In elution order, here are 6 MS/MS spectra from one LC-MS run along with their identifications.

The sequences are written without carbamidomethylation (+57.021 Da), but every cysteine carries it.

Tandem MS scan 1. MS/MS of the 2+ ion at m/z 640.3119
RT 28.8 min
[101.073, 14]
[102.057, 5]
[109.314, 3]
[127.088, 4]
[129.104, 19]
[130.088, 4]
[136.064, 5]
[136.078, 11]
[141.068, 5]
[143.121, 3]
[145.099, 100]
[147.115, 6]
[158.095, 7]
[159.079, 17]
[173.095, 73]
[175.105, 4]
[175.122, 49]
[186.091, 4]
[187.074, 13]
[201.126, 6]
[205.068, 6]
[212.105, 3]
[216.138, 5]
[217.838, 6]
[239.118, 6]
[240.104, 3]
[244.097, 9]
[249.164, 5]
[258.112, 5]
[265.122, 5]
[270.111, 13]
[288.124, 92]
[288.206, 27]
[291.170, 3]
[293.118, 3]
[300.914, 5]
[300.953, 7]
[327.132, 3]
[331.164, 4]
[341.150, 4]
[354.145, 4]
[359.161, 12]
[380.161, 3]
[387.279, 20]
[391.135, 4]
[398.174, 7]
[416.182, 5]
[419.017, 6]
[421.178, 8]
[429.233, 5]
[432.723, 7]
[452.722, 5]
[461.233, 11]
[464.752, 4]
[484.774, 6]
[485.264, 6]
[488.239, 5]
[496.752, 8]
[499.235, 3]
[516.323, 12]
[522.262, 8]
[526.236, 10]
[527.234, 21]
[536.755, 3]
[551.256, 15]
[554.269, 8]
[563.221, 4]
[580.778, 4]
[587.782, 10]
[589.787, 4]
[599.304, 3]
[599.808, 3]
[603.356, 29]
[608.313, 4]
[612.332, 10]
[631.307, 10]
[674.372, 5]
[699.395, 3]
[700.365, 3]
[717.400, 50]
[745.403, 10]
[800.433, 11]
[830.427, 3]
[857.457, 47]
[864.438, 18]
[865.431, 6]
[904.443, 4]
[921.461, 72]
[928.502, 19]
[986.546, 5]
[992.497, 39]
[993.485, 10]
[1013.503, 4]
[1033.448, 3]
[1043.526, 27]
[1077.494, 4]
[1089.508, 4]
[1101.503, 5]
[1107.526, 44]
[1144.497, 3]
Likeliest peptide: TADAGM[+15.9949]NSEVIR (firm, 99%)
Modifications: oxidation on M6
Marked peaks: y1 175.122, y2 288.206, y3 387.279, y4 516.323, y5 603.356, y6 717.400, y7 864.438, y7++ 432.723, y8 921.461, y8++ 461.233, y9 992.497, y9++ 496.752, y10 1107.526, y10++ 554.269, y11++ 589.787, b2 173.095, b3 288.124, b4 359.161, b5 416.182, b6 563.221, y1-NH3 158.095, y6-H2O 699.395, y7-CH4SO 800.433, y8-CH4SO 857.457, y8-CH4SO++ 429.233, y8-NH3++ 452.722, y9-CH4SO 928.502, y9-CH4SO++ 464.752, y9-NH3++ 488.239, y10-CH4SO 1043.526, y10-H2O 1089.508, y11-H2O++ 580.778, b3-H2O 270.111, b4-H2O 341.150, b5-H2O 398.174, a2 145.099, a4 331.164, parent-CH4SO++ 608.313, parent-H2O++ 631.307, int. AD-CO 159.079, int. AD 187.074, int. GM[+15.9949] 205.068, int. DAG 244.097, int. ADA 258.112, int. DAGM[+15.9949] 391.135, imm(E) 102.057

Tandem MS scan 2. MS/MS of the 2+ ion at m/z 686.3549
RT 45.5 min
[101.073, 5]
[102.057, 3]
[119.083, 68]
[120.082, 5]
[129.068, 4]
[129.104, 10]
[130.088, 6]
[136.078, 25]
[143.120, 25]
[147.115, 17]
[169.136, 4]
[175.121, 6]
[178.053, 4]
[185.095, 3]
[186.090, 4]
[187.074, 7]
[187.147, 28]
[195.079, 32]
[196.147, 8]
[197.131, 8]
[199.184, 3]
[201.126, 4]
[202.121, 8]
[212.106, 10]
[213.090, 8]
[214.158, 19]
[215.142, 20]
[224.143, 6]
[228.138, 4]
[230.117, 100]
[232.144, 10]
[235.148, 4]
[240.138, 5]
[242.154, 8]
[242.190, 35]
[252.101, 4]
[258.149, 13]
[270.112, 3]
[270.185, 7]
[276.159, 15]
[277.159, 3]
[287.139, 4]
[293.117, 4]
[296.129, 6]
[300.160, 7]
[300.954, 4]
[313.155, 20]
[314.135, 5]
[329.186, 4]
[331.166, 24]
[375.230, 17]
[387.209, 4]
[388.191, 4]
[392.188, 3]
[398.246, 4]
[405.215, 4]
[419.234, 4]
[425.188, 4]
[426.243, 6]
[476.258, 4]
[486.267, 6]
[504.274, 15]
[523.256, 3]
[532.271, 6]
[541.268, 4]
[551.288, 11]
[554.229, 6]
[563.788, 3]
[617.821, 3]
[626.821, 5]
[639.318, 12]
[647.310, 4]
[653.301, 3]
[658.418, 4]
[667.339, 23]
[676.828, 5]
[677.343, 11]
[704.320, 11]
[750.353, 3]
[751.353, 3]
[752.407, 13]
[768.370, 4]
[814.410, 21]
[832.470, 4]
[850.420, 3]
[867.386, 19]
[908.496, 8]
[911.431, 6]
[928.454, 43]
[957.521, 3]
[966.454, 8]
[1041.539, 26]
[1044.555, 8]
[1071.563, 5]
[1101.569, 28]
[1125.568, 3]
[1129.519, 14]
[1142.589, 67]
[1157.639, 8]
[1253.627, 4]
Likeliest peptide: TQTLNFYEVEK (firm, 99%)
Modifications: none
Marked peaks: y1 147.115, y2 276.159, y3 375.230, y4 504.274, y5 667.339, y6 814.410, y7 928.454, y8 1041.539, y9 1142.589, b2 230.117, b3 331.166, y1-H2O 129.104, y1-NH3 130.088, y2-H2O 258.149, y4-H2O 486.267, y7-NH3 911.431, y9-NH3 1125.568, y10-NH3 1253.627, y10-H2O++ 626.821, b2-H2O 212.106, b2-NH3 213.090, b3-H2O 313.155, b3-NH3 314.135, b4-H2O 426.243, b5-NH3 541.268, b7-H2O 850.420, a2 202.121, parent-H2O++ 677.343, int. TL-CO 187.147, int. TL-H2O 197.131, int. TL 215.142, int. LN 228.138, int. YE 293.117, int. TLN 329.186, int. YEV 392.188, int. NFY 425.188, int. TLNF 476.258, int. NFYE 554.229, imm(Q) 101.073, imm(E) 102.057, imm(F) 120.082, imm(Y) 136.078
Likely co-fragmented peptide: QIYVYGDNWGR (2+, m/z 685.84): y1 175.121, y2 232.144, b2 242.154, y4 532.271, y6 704.320, y7 867.386, y8 966.454, y9 1129.519

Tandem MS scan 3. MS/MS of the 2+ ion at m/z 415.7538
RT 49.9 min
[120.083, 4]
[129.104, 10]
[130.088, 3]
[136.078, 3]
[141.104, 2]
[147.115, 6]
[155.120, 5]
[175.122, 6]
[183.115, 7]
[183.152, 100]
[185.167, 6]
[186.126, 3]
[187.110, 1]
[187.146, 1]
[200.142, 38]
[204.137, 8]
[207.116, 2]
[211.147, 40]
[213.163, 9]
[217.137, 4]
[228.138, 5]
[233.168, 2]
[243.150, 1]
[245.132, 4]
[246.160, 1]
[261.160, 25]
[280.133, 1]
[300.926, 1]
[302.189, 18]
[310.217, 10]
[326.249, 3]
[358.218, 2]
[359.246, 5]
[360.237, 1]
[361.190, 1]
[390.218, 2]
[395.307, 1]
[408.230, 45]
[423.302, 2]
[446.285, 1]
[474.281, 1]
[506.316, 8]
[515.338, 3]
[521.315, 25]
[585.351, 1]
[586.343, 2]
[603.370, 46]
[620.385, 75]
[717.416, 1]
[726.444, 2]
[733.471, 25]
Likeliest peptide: NLPFLAR (firm, 99%)
Modifications: none
Marked peaks: y1 175.122, y2 246.160, y3 359.246, y4 506.316, y5 603.370, y5++ 302.189, b2 228.138, b5 585.351, y5-NH3 586.343, a2 200.142, int. LPF 358.218, imm(F) 120.083

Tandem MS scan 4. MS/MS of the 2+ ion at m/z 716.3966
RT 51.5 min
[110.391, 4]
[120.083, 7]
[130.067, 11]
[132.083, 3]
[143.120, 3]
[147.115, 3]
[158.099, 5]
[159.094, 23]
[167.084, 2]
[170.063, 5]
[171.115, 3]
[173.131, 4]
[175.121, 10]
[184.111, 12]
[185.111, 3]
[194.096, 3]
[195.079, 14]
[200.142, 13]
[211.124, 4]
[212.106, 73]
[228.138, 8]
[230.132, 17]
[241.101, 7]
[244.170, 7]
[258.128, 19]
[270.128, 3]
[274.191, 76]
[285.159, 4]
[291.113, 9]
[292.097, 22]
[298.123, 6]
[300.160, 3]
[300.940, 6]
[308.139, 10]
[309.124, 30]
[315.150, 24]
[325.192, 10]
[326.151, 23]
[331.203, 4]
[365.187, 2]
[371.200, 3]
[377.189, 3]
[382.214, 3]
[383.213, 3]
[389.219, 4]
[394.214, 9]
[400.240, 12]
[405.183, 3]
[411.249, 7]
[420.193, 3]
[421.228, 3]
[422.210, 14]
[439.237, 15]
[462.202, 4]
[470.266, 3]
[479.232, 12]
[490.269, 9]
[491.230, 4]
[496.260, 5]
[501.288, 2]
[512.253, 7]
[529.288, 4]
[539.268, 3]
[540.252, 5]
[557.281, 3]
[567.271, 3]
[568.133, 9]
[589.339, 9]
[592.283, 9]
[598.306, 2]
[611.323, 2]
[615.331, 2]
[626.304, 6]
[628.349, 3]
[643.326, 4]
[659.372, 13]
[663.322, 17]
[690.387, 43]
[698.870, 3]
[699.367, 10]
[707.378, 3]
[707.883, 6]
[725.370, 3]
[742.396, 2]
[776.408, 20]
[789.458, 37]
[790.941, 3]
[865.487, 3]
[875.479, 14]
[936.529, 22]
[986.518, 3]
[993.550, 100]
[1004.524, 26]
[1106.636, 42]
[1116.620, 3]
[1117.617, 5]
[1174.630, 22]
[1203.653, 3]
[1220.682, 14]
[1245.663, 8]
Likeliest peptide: NPNLGFVTVTDVR (firm, 99%)
Modifications: none
Marked peaks: y1 175.121, y2 274.191, y3 389.219, y4 490.269, y5 589.339, y6 690.387, y7 789.458, y8 936.529, y9 993.550, y10 1106.636, y11 1220.682, y12++ 659.372, b2 212.106, b3 326.151, b4 439.237, b5 496.260, b6 643.326, b7 742.396, y11-NH3 1203.653, b2-H2O 194.096, b2-NH3 195.079, b3-H2O 308.139, b3-NH3 309.124, b4-H2O 421.228, b4-NH3 422.210, b5-NH3 479.232, b6-NH3 626.304, b7-NH3 725.370, a2 184.111, a6 615.331, parent-NH3++ 707.883, int. LG-CO 143.120, int. LG 171.115, int. NL-CO 200.142, int. NL 228.138, int. NLG 285.159, int. PNL 325.192, int. PNLG 382.214, int. PNLGF 529.288, int. PNLGFV 628.349, imm(F) 120.083
Likely co-fragmented peptide: WAGIEVIATCSPK (2+, m/z 716.38): y1 147.115, y2 244.170, b2 258.128, b3 315.150, y3 331.203, b5 557.281, y5 592.283, y6 663.322, y7 776.408, y8 875.479, y9 1004.524, y11 1174.630, y12 1245.663

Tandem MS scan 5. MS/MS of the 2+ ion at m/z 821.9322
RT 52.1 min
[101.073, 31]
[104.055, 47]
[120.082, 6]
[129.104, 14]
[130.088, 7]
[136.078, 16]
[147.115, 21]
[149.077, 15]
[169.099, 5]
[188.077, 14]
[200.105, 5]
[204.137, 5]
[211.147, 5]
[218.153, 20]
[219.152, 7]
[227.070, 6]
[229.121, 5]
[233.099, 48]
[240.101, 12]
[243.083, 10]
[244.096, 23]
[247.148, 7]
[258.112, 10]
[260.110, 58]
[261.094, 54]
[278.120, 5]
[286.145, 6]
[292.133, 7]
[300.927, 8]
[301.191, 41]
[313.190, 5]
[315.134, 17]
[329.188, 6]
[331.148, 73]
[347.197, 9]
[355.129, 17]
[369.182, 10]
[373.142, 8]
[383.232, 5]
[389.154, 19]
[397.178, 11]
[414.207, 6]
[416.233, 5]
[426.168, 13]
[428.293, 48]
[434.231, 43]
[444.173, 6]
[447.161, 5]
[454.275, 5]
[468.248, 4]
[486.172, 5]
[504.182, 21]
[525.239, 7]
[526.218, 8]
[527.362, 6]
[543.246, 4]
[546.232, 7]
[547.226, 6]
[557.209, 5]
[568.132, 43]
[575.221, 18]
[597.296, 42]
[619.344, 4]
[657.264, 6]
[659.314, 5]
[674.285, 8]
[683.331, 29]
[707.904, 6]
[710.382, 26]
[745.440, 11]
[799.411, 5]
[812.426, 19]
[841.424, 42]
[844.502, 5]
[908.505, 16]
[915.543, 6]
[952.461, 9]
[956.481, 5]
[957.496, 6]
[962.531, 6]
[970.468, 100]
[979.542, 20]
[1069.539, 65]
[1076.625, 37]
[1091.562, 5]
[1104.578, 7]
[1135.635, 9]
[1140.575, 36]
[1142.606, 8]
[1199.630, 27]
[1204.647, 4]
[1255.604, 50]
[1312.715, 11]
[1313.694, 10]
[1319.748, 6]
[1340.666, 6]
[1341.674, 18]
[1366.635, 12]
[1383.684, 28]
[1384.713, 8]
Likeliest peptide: MQALGYAYAM[+15.9949]VPAIK (firm, 99%)
Modifications: oxidation on M10
Marked peaks: y1 147.115, y4 428.293, y5 527.362, y7 745.440, y8 908.505, y9 979.542, y10 1142.606, y11 1199.630, y12 1312.715, b2 260.110, b3 331.148, y1-H2O 129.104, y1-NH3 130.088, y8-CH4SO 844.502, y9-CH4SO 915.543, y11-CH4SO 1135.635, y13-CH4SO 1319.748, b2-NH3 243.083, b13-NH3 1366.635, int. GYA 292.133, int. QAL 313.190, imm(Q) 101.073, imm(M) 104.055, imm(Y) 136.078

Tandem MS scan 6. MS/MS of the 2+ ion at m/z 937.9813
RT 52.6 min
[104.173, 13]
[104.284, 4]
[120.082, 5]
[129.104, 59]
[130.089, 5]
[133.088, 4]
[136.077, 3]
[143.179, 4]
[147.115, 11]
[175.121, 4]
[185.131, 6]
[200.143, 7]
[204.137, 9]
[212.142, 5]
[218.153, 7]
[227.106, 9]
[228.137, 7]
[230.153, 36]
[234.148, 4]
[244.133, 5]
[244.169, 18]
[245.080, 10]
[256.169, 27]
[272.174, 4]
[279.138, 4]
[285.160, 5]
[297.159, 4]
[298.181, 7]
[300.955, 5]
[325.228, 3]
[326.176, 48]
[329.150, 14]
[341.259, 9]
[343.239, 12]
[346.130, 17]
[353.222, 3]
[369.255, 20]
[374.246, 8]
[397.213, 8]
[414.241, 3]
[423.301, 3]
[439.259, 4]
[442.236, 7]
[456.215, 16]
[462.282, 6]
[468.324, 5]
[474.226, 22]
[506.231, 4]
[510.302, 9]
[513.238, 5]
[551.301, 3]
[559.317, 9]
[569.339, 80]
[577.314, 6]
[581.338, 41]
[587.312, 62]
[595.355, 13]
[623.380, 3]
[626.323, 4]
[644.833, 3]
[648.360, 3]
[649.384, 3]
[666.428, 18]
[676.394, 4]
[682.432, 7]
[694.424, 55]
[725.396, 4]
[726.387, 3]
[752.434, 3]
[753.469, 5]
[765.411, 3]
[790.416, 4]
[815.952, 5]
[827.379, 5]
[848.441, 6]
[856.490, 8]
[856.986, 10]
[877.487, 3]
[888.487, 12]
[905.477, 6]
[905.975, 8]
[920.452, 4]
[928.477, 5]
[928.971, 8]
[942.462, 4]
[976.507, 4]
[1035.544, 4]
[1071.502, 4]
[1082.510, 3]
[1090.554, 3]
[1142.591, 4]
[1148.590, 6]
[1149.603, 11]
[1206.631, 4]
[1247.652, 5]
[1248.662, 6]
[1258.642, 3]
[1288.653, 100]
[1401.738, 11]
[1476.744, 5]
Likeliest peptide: DETKIPTNWNVDMLAK (firm, 99%)
Modifications: none
Marked peaks: y1 147.115, y2 218.153, y4 462.282, y5 577.314, y8 976.507, y9 1090.554, y11 1288.653, y11++ 644.833, y12 1401.738, y14++ 815.952, b2 245.080, b3 346.130, b4 474.226, b5 587.312, y1-H2O 129.104, y1-NH3 130.089, y2-H2O 200.143, b4-H2O 456.215, a5 559.317, parent-H2O++ 928.971, int. TKI-H2O 325.228, int. NVD 329.150, int. TKI 343.239

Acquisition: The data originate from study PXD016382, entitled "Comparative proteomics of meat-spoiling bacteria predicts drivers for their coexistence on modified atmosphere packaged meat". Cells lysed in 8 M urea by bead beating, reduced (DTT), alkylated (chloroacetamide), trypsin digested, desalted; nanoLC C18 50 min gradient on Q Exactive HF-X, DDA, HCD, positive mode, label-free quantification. Conditions of this sample: material: bacterial cells; medium: meat simulation medium; time: exponential growth phase. Digestion protease: trypsin. Acquisition: HCD on Q Exactive HF-X.